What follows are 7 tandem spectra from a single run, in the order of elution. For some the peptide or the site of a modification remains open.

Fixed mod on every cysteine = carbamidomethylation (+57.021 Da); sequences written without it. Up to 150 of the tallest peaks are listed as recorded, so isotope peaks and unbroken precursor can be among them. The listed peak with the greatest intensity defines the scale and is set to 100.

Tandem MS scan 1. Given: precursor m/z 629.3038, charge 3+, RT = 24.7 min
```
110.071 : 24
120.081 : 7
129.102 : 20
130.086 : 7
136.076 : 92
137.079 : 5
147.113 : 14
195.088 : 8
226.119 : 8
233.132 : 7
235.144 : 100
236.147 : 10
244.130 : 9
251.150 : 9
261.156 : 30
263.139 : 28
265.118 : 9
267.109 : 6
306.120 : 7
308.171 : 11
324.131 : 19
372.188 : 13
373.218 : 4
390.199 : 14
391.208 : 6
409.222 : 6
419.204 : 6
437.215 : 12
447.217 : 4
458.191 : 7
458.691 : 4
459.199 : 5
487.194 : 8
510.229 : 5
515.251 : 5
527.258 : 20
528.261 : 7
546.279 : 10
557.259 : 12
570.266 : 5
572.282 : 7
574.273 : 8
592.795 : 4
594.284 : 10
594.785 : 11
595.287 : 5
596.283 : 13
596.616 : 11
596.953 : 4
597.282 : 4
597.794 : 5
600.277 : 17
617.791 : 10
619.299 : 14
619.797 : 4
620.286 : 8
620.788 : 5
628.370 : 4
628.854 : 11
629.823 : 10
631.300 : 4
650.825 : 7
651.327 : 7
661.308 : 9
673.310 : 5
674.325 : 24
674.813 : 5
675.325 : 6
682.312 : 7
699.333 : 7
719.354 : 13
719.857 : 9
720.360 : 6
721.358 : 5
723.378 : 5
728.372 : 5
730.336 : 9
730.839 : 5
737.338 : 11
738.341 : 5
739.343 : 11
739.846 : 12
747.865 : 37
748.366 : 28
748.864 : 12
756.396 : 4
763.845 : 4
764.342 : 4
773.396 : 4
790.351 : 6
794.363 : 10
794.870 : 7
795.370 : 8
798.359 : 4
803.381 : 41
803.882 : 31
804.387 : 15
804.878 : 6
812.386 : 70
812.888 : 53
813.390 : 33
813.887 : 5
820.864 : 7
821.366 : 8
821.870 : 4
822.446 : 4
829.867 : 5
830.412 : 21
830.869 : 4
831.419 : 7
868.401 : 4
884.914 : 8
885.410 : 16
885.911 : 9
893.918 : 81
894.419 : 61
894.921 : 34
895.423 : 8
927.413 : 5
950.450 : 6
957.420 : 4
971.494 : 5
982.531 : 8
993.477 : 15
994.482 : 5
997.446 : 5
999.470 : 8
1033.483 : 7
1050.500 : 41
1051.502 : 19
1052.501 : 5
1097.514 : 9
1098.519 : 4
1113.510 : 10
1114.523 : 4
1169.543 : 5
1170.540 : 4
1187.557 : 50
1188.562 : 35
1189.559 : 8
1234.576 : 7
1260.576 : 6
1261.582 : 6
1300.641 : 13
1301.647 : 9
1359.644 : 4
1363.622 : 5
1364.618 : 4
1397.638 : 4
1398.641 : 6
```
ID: VYEGHLHGYGVFHENK
How sure: 99%
Error: -0.6 ppm | Cleavages seen: 15 of 15 | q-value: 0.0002
Fragment annotation: 110.071 [H immonium]; 120.081 [F immonium]; 129.102 [y(1)-H2O]; 130.086 [y(1)-NH3]; 136.076 [Y immonium]; 137.079 [Y immonium M+1]; 147.113 [y(1)]; 195.088 [internal GH]; 235.144 [a(2)]; 236.147 [a(2) M+1]; 244.130 [y(2)-NH3]; 251.150 [internal HL]; 261.156 [y(2)]; 263.139 [b(2)]; 267.109 [internal HE]; 306.120 [internal EGH-H2O]; 308.171 [internal GHL]; 324.131 [internal EGH]; 372.188 [y(3)-H2O]; 390.199 [y(3)]; 437.215 [internal EGHL]; 447.217 [b(8)^2]; 487.194 [internal YEGH]; 510.229 [y(4)-NH3]; 527.258 [y(4)]; 528.261 [y(4) M+1]; 557.259 [b(10)^2]; 594.284 [y(10)^2]; 594.785 [y(10)^2 M+1]; 595.287 [y(10)^2 M+2]; 596.283 [y(15)^3]; 596.616 [y(15)^3 M+1]; 596.953 [y(15)^3 M+2]; 597.282 [y(15)^3 M+3]; 597.794 [b(11)-H2O^2]; 650.825 [y(11)^2]; 651.327 [y(11)^2 M+1]; 674.325 [y(5)]; 675.325 [y(5) M+1]; 719.354 [y(12)^2]; 719.857 [y(12)^2 M+1]; 720.360 [y(12)^2 M+2]; 739.846 [b(13)-H2O^2]; 747.865 [y(13)^2]; 748.366 [y(13)^2 M+1]; 748.864 [y(13)^2 M+2]; 773.396 [y(6)]; 803.381 [y(14)-H2O^2]; 803.882 [y(14)-H2O^2 M+1]; 804.387 [y(14)-H2O^2 M+2]; 812.386 [y(14)^2]; 812.888 [y(14)^2 M+1]; 813.390 [y(14)^2 M+2]; 813.887 [y(14)^2 M+3]; 830.412 [y(7)]; 831.419 [y(7) M+1]; 884.914 [y(15)-H2O^2]; 885.410 [y(15)-NH3^2]; 885.911 [y(15)-NH3^2 M+1]; 893.918 [y(15)^2]; 894.419 [y(15)^2 M+1]; 894.921 [y(15)^2 M+2]; 895.423 [y(15)^2 M+3]; 993.477 [y(8)]; 994.482 [y(8) M+1]; 1050.500 [y(9)]; 1051.502 [y(9) M+1]; 1052.501 [y(9) M+2]; 1113.510 [b(10)]; 1169.543 [y(10)-H2O]; 1170.540 [y(10)-H2O M+1]; 1187.557 [y(10)]; 1188.562 [y(10) M+1]; 1189.559 [y(10) M+2]; 1300.641 [y(11)]; 1301.647 [y(11) M+1]; 1359.644 [b(12)]

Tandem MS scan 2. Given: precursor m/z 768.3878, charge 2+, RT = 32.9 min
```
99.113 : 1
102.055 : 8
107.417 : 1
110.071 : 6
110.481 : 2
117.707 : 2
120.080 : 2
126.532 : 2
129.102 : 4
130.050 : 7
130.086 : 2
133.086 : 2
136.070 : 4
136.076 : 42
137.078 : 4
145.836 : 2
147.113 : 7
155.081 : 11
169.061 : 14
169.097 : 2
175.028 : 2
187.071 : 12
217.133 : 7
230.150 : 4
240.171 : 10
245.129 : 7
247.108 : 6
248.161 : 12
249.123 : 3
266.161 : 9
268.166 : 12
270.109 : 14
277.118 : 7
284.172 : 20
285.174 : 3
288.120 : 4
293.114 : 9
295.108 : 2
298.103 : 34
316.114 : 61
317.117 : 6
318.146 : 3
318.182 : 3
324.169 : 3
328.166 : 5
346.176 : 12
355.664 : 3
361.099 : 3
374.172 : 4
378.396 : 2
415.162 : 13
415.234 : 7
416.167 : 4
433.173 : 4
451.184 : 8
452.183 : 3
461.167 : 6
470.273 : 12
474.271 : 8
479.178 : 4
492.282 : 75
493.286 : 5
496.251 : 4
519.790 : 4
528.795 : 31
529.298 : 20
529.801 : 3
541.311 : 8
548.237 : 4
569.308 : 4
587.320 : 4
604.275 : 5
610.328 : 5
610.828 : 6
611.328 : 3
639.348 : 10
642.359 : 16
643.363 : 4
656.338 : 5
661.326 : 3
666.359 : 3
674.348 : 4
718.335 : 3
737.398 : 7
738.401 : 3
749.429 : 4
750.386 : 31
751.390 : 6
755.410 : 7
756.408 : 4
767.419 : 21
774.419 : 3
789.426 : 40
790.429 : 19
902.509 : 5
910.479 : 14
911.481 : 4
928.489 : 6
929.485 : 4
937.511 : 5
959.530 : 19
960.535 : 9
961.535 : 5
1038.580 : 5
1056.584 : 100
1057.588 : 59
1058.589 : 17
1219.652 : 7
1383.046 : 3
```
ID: EGEYPGIFTASVHK selected as M+1
How sure: 90%
Cleavages seen: 11 of 13 | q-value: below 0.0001
Fragment annotation: 102.055 [a(1)]; 110.071 [H immonium]; 120.080 [F immonium]; 129.102 [y(1)-H2O]; 130.086 [y(1)-NH3]; 136.076 [Y immonium]; 137.078 [Y immonium M+1]; 147.113 [y(1)]; 155.081 [internal PG]; 169.061 [b(2)-H2O]; 187.071 [b(2)]; 249.123 [internal FT]; 266.161 [y(2)-H2O]; 268.166 [internal PGI]; 284.172 [y(2)]; 285.174 [y(2) M+1]; 288.120 [a(3)]; 293.114 [internal EY]; 298.103 [b(3)-H2O]; 316.114 [b(3)]; 317.117 [b(3) M+1]; 318.146 [internal YPG]; 318.182 [internal GIF]; 324.169 [internal SVH]; 415.234 [internal PGIF]; 451.184 [a(4)]; 461.167 [b(4)-H2O]; 470.273 [y(4)]; 479.178 [b(4)]; 519.790 [y(10)-H2O^2]; 528.795 [y(10)^2]; 529.298 [y(10)^2 M+1]; 529.801 [y(10)^2 M+2]; 541.311 [y(5)]; 587.320 [internal PGIFTA]; 610.328 [y(11)^2]; 610.828 [y(11)^2 M+1]; 611.328 [y(11)^2 M+2]; 642.359 [y(6)]; 643.363 [y(6) M+1]; 789.426 [y(7)]; 790.429 [y(7) M+1]; 902.509 [y(8)]; 959.530 [y(9)]; 960.535 [y(9) M+1]; 961.535 [y(9) M+2]; 1038.580 [y(10)-H2O]; 1056.584 [y(10)]; 1057.588 [y(10) M+1]; 1058.589 [y(10) M+2]; 1219.652 [y(11)]

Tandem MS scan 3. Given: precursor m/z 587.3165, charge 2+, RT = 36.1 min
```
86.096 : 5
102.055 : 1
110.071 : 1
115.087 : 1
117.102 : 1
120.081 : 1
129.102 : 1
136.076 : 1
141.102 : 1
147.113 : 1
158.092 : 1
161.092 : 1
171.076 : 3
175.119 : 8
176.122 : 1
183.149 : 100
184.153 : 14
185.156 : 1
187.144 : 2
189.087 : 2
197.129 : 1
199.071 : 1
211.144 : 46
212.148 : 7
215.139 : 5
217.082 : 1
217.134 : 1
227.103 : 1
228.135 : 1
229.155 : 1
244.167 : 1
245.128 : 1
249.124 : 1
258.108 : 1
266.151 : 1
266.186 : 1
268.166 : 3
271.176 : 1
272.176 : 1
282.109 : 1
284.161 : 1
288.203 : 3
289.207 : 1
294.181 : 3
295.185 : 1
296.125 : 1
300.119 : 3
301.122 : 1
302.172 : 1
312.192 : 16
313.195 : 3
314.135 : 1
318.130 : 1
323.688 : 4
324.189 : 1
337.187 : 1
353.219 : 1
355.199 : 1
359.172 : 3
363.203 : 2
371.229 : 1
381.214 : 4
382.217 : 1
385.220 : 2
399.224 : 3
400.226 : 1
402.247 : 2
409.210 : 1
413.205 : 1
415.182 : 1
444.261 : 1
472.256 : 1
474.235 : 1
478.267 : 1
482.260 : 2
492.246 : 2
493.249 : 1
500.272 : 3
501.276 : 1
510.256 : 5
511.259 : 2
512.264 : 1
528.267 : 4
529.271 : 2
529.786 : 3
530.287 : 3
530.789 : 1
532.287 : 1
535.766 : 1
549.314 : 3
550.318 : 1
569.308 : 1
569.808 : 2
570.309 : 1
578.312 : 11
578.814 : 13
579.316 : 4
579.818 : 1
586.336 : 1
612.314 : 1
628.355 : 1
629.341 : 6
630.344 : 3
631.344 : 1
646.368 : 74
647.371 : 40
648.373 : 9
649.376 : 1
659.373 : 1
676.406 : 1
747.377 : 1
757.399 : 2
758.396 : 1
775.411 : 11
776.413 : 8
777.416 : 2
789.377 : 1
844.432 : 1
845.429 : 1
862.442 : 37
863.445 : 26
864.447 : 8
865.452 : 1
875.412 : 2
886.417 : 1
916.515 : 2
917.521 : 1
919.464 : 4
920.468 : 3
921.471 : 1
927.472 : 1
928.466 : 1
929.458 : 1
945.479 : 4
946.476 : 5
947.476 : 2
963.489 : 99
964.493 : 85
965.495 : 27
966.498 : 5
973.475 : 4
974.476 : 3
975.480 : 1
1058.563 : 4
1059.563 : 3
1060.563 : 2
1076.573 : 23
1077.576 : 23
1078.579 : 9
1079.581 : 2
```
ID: PLTSEPFNLR
How sure: 99%
Error: -0.4 ppm | Cleavages seen: 9 of 9 | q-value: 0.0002
Fragment annotation: 86.096 [L/I immonium]; 102.055 [E immonium]; 120.081 [F immonium]; 158.092 [y(1)-NH3]; 161.092 [internal TS-CO]; 171.076 [internal TS-H2O]; 175.119 [y(1)]; 176.122 [y(1) M+1]; 183.149 [a(2)]; 184.153 [a(2) M+1]; 185.156 [a(2) M+2]; 187.144 [internal LT-CO]; 189.087 [internal TS]; 197.129 [internal LT-H2O]; 199.071 [internal SE-H2O]; 211.144 [b(2)]; 212.148 [b(2) M+1]; 215.139 [internal LT]; 217.082 [internal SE]; 217.134 [internal PF-CO]; 227.103 [internal EP]; 228.135 [internal NL]; 245.128 [internal PF]; 271.176 [y(2)-NH3]; 284.161 [internal LTS-H2O]; 288.203 [y(2)]; 289.207 [y(2) M+1]; 294.181 [b(3)-H2O]; 295.185 [b(3)-H2O M+1]; 296.125 [internal SEP-H2O]; 300.119 [internal TSE-H2O]; 301.122 [internal TSE-H2O M+1]; 302.172 [internal LTS]; 312.192 [b(3)]; 313.195 [b(3) M+1]; 314.135 [internal SEP]; 318.130 [internal TSE]; 323.688 [y(5)^2]; 324.189 [y(5)^2 M+1]; 359.172 [internal PFN]; 371.229 [a(4)]; 381.214 [b(4)-H2O]; 382.217 [b(4)-H2O M+1]; 385.220 [y(3)-NH3]; 399.224 [b(4)]; 400.226 [b(4) M+1]; 402.247 [y(3)]; 415.182 [internal TSEP]; 472.256 [internal PFNL]; 500.272 [a(5)]; 501.276 [a(5) M+1]; 510.256 [b(5)-H2O]; 511.259 [b(5)-H2O M+1]; 512.264 [b(5)-H2O M+2]; 528.267 [b(5)]; 529.271 [b(5) M+1]; 529.786 [y(9)-H2O^2]; 530.287 [y(9)-H2O^2 M+1]; 530.789 [y(9)-H2O^2 M+2]; 532.287 [y(4)-NH3]; 549.314 [y(4)]; 550.318 [y(4) M+1]; 578.312 [p-H2O^2]; 578.814 [p-H2O^2 M+1]; 579.316 [p-H2O^2 M+2]; 579.818 [p-H2O^2 M+3]; 629.341 [y(5)-NH3]; 630.344 [y(5)-NH3 M+1]; 631.344 [y(5)-NH3 M+2]; 646.368 [y(5)]; 647.371 [y(5) M+1]; 648.373 [y(5) M+2]; 649.376 [y(5) M+3]; 757.399 [y(6)-H2O]; 758.396 [y(6)-H2O M+1]; 775.411 [y(6)]; 776.413 [y(6) M+1]; 777.416 [y(6) M+2]; 844.432 [y(7)-H2O]; 845.429 [y(7)-H2O M+1]; 862.442 [y(7)]; 863.445 [y(7) M+1]; 864.447 [y(7) M+2]; 865.452 [y(7) M+3]; 945.479 [y(8)-H2O]; 946.476 [y(8)-H2O M+1]; 947.476 [y(8)-H2O M+2]; 963.489 [y(8)]; 964.493 [y(8) M+1]; 965.495 [y(8) M+2]; 966.498 [y(8) M+3]; 1058.563 [y(9)-H2O]; 1059.563 [y(9)-H2O M+1]; 1060.563 [y(9)-H2O M+2]; 1076.573 [y(9)]; 1077.576 [y(9) M+1]; 1078.579 [y(9) M+2]; 1079.581 [y(9) M+3]

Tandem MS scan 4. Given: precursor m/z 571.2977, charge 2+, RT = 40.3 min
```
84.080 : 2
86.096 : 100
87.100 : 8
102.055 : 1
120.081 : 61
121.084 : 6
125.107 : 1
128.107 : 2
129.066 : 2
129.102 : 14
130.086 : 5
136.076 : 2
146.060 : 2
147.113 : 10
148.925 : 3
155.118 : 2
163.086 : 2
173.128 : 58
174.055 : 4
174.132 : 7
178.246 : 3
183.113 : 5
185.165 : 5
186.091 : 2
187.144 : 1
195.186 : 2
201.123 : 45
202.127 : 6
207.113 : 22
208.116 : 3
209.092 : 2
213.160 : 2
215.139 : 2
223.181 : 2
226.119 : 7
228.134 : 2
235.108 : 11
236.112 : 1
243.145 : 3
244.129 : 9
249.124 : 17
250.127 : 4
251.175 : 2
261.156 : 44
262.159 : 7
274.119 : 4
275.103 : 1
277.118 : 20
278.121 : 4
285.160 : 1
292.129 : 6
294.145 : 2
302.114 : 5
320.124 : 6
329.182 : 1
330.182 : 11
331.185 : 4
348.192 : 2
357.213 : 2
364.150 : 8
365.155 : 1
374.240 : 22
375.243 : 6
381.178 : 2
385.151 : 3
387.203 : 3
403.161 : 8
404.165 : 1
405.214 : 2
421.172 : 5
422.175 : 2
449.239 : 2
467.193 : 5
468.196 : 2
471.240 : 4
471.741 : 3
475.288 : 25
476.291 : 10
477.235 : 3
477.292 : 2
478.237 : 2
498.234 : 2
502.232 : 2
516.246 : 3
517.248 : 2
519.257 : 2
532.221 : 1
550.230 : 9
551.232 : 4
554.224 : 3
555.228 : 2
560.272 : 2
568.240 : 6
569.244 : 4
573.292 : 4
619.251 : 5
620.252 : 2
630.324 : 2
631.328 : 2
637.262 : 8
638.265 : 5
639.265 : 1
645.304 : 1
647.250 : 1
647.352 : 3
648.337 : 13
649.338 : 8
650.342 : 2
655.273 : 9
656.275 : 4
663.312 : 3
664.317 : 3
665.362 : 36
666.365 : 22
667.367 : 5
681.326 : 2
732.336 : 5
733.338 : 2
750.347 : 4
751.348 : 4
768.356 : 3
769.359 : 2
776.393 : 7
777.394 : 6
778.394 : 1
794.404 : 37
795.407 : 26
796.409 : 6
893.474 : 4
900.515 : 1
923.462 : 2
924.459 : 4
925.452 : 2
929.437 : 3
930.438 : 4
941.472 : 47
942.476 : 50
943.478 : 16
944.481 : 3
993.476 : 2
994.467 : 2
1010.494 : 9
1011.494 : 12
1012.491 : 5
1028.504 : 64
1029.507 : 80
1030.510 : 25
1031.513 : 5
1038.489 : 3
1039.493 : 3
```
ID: ISFEW(+3.99)TINK
How sure: 90%
Error: -0.6 ppm | Cleavages seen: 8 of 8 | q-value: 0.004
Fragment annotation: 84.080 [K-NH3 immonium]; 86.096 [L/I immonium]; 87.100 [L/I immonium M+1]; 102.055 [E immonium]; 120.081 [F immonium]; 121.084 [F immonium M+1]; 129.102 [y(1)-H2O]; 130.086 [y(1)-NH3]; 147.113 [y(1)]; 173.128 [a(2)]; 174.132 [a(2) M+1]; 183.113 [b(2)-H2O]; 187.144 [internal TI-CO]; 201.123 [b(2)]; 202.127 [b(2) M+1]; 207.113 [internal SF-CO]; 208.116 [internal SF-CO M+1]; 215.139 [internal TI]; 228.134 [internal IN]; 235.108 [internal SF]; 236.112 [internal SF M+1]; 243.145 [y(2)-H2O]; 244.129 [y(2)-NH3]; 249.124 [internal FE-CO]; 250.127 [internal FE-CO M+1]; 261.156 [y(2)]; 262.159 [y(2) M+1]; 274.119 [internal W(+3.99)T-H2O]; 277.118 [internal FE]; 278.121 [internal FE M+1]; 292.129 [internal W(+3.99)T]; 302.114 [internal EW(+3.99)-H2O]; 320.124 [internal EW(+3.99)]; 329.182 [internal TIN]; 330.182 [b(3)-H2O]; 331.185 [b(3)-H2O M+1]; 348.192 [b(3)]; 357.213 [y(3)-NH3]; 364.150 [internal SFE]; 365.155 [internal SFE M+1]; 374.240 [y(3)]; 375.243 [y(3) M+1]; 387.203 [internal W(+3.99)TI-H2O]; 403.161 [internal EW(+3.99)T-H2O]; 404.165 [internal EW(+3.99)T-H2O M+1]; 405.214 [internal W(+3.99)TI]; 421.172 [internal EW(+3.99)T]; 422.175 [internal EW(+3.99)T M+1]; 449.239 [a(4)]; 467.193 [internal FEW(+3.99)]; 468.196 [internal FEW(+3.99) M+1]; 471.240 [y(7)^2]; 471.741 [y(7)^2 M+1]; 475.288 [y(4)]; 476.291 [y(4) M+1]; 477.235 [b(4)]; 477.292 [y(4) M+2]; 478.237 [b(4) M+1]; 519.257 [internal W(+3.99)TIN]; 554.224 [internal SFEW(+3.99)]; 555.228 [internal SFEW(+3.99) M+1]; 568.240 [internal FEW(+3.99)T]; 569.244 [internal FEW(+3.99)T M+1]; 647.352 [y(5)-H2O]; 648.337 [y(5)-NH3]; 649.338 [y(5)-NH3 M+1]; 650.342 [y(5)-NH3 M+2]; 665.362 [y(5)]; 666.365 [y(5) M+1]; 667.367 [y(5) M+2]; 750.347 [b(6)-H2O]; 751.348 [b(6)-H2O M+1]; 768.356 [b(6)]; 769.359 [b(6) M+1]; 776.393 [y(6)-H2O]; 777.394 [y(6)-H2O M+1]; 778.394 [y(6)-H2O M+2]; 794.404 [y(6)]; 795.407 [y(6) M+1]; 796.409 [y(6) M+2]; 923.462 [y(7)-H2O]; 941.472 [y(7)]; 942.476 [y(7) M+1]; 943.478 [y(7) M+2]; 944.481 [y(7) M+3]; 1010.494 [y(8)-H2O]; 1028.504 [y(8)]; 1029.507 [y(8) M+1]; 1030.510 [y(8) M+2]; 1031.513 [y(8) M+3]

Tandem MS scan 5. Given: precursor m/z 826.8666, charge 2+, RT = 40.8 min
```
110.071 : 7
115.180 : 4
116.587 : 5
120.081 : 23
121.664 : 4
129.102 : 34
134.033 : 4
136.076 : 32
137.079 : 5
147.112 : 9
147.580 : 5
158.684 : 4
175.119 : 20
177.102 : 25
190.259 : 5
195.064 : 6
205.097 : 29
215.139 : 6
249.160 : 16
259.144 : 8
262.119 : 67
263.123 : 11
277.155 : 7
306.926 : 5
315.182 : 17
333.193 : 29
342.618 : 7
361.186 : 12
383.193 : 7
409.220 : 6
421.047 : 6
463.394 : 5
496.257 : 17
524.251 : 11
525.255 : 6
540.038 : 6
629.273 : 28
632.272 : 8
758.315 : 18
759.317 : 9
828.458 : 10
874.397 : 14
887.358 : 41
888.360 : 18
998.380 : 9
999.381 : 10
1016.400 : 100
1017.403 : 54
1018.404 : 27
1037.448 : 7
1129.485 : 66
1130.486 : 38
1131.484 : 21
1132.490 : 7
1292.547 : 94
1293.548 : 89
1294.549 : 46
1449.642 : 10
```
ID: GFGVYIEEEGM(+31.99)AYR
How sure: 90%
Error: -0.1 ppm | Cleavages seen: 10 of 13 | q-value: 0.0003
Fragment annotation: 120.081 [F immonium]; 136.076 [Y immonium]; 137.079 [Y immonium M+1]; 175.119 [y(1)]; 177.102 [a(2)]; 205.097 [b(2)]; 249.160 [internal YI-CO]; 262.119 [b(3)]; 263.123 [b(3) M+1]; 277.155 [internal YI]; 333.193 [a(4)]; 361.186 [b(4)]; 409.220 [y(3)]; 496.257 [a(5)]; 524.251 [b(5)]; 525.255 [b(5) M+1]; 629.273 [y(5)]; 758.315 [y(6)]; 759.317 [y(6) M+1]; 887.358 [y(7)]; 888.360 [y(7) M+1]; 998.380 [y(8)-H2O]; 999.381 [y(8)-NH3]; 1016.400 [y(8)]; 1017.403 [y(8) M+1]; 1018.404 [y(8) M+2]; 1129.485 [y(9)]; 1130.486 [y(9) M+1]; 1131.484 [y(9) M+2]; 1132.490 [y(9) M+3]; 1292.547 [y(10)]; 1293.548 [y(10) M+1]; 1294.549 [y(10) M+2]

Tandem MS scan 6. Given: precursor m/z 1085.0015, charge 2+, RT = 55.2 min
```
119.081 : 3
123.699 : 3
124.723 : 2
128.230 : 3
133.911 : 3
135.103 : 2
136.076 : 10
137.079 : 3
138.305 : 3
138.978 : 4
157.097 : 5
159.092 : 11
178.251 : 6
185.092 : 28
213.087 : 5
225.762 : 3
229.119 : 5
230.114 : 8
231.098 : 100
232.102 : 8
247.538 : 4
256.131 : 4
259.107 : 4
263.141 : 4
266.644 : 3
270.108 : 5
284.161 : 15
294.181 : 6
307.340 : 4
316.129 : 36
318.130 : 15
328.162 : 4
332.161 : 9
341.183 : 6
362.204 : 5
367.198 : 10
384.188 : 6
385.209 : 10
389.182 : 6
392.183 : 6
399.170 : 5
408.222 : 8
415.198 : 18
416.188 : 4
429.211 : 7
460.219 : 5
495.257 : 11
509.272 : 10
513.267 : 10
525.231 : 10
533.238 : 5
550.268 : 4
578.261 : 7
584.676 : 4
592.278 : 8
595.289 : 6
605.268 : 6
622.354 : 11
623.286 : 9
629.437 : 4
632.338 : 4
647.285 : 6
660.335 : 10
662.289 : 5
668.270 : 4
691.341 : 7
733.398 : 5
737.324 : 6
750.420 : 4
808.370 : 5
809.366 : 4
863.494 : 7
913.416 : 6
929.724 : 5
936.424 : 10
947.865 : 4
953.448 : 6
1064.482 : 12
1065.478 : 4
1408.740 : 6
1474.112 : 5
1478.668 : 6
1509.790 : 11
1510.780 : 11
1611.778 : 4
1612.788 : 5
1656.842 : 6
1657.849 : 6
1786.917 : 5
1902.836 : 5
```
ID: WEVYIPYAAGYNAQQPSPD
How sure: 55%
Fragment annotation: 136.076 [Y immonium]; 137.079 [Y immonium M+1]; 159.092 [W immonium]; 213.087 [y(2)-H2O]; 231.098 [y(2)]; 232.102 [y(2) M+1]; 316.129 [b(2)]; 318.130 [y(3)]; 328.162 [internal AQQ]; 332.161 [internal PYA]; 392.183 [internal EVY]; 415.198 [b(3)]; 460.219 [internal PYAAG]; 525.231 [y(5)-H2O]; 550.268 [a(4)]; 578.261 [b(4)]; 623.286 [internal PYAAGY]; 691.341 [b(5)]; 1478.668 [y(14)]

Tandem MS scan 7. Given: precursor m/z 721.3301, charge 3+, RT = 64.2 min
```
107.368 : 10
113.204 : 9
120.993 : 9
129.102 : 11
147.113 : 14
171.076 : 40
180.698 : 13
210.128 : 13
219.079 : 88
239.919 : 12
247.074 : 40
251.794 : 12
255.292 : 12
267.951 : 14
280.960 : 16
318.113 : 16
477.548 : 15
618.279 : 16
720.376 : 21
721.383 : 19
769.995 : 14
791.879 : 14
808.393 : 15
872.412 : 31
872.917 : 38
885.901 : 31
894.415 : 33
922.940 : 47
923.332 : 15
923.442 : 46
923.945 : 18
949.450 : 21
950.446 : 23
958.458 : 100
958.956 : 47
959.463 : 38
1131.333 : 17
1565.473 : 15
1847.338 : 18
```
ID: DMATEIAATLAFSAIQNNDK, carrying a calcium ion in place of two protons (+37.947 Da) at an undetermined site
How sure: 40%
Fragment annotation: 129.102 [y(1)-H2O]; 147.113 [y(1)]; 219.079 [a(2)]; 247.074 [b(2)]; 318.113 [b(3)]; 618.279 [y(5)]; 872.412 [y(16)^2]; 872.917 [y(16)^2 M+1]; 922.940 [y(17)^2]; 923.442 [y(17)^2 M+1]; 923.945 [y(17)^2 M+2]; 949.450 [y(18)-H2O^2]; 958.458 [y(18)^2]; 958.956 [y(18)^2 M+1]; 959.463 [y(18)^2 M+2]

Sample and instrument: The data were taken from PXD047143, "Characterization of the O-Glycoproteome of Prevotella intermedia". Taxon: Prevotella intermedia ATCC 25611 = DSM 20706. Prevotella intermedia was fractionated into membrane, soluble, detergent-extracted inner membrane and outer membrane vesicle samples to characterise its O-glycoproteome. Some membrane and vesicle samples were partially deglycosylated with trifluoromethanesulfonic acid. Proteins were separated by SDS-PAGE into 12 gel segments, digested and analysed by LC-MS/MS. The peptides come from proteins digested with trypsin. Run on Orbitrap Fusion Lumos.